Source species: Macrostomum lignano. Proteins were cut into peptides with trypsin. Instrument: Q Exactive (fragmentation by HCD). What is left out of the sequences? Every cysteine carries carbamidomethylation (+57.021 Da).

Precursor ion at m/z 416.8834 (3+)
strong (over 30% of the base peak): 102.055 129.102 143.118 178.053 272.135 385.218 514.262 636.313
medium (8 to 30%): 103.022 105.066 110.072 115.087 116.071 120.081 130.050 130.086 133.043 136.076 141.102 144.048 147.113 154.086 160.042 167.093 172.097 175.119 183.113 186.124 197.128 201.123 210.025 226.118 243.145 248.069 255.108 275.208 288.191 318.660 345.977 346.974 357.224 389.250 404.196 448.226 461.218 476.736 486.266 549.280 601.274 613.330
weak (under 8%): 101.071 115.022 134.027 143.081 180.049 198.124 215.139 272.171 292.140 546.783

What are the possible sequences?
DRIEVSCNKK
Confidence in the match: almost certain, 99%

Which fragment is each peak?
| m/z | ion |
|---|---|
| 514.262 | b4 |
| 129.102 | y1-H2O |
| 636.313 | y5 |
| 102.055 | imm. E |
| 272.135 | b2 |
| 385.218 | b3 |
| 133.043 | imm. C(cam) |
| 130.086 | y1-NH3 |
| 147.113 | y1 |
| 255.108 | b2-NH3 |
| 613.330 | b5 |
| 486.266 | a4 |
| 318.660 | y5++ |
| 549.280 | y4 |
| 275.208 | y2 |
| 357.224 | a3 |
| 389.250 | y3 |

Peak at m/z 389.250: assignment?
m/z 389.250 is identified as y3, representing the last 3 residues (NKK), charge 1+.